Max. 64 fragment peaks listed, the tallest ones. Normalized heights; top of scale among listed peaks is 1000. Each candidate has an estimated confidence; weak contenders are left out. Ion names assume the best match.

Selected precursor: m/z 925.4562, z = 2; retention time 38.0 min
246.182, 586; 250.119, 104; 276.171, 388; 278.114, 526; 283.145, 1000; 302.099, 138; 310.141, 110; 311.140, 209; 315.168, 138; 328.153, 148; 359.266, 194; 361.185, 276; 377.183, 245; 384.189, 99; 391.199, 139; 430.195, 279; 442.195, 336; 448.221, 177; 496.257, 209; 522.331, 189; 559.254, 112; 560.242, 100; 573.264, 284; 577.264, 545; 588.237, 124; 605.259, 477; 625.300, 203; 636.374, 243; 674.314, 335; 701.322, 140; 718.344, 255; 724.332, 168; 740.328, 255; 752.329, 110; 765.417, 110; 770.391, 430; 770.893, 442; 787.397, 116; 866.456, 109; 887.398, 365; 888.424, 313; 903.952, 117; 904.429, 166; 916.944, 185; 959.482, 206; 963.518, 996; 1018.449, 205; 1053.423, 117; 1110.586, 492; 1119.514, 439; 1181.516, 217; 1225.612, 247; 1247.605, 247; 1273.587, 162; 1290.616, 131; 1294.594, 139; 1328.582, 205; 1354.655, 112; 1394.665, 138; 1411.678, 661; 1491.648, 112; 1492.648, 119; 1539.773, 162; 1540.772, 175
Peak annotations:
ion	m/z
y2	246.182
NY-CO internal	250.119
FK internal	276.171
NY internal	278.114
a2	283.145
GED internal	302.099
PTE-H2O internal	310.141
b2	311.140
KGE internal	315.168
PTE internal	328.153
y3	359.266
NYI internal	391.199
KGED internal	430.195
PTEN internal	442.195
b4	496.257
y4	522.331
PTENY internal	605.259
b5	625.300
y5	636.374
PTENYI internal	718.344
b6	740.328
y6	765.417
y13^2	770.391
y13^2 isotope	770.893
b7	887.398
prec-NH3^2	916.944
y8	963.518
y9	1110.586
y10	1225.612
b11	1328.582
y11	1354.655
y12	1411.678
b12	1491.648
b12 isotope	1492.648
y13	1539.773
y13 isotope	1540.772
Proposed sequence: YFKGEDFPTENYIVK
Reliability: high
Also possible: none
Modifications: none
Formula: C88H124N18O26
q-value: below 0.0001
Order not fixed by the main ion series: Y1-F2, P8-T9, V14-K15

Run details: Material from Arabidopsis thaliana was analysed. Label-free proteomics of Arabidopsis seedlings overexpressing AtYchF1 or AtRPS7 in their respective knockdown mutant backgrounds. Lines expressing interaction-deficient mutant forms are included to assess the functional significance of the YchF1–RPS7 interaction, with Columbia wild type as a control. Sample conditions: material: whole seedlings; time: 11 days old. Protease for the digest: trypsin. The mass spectrometer used was Orbitrap Fusion Lumos, with HCD as the fragmentation method.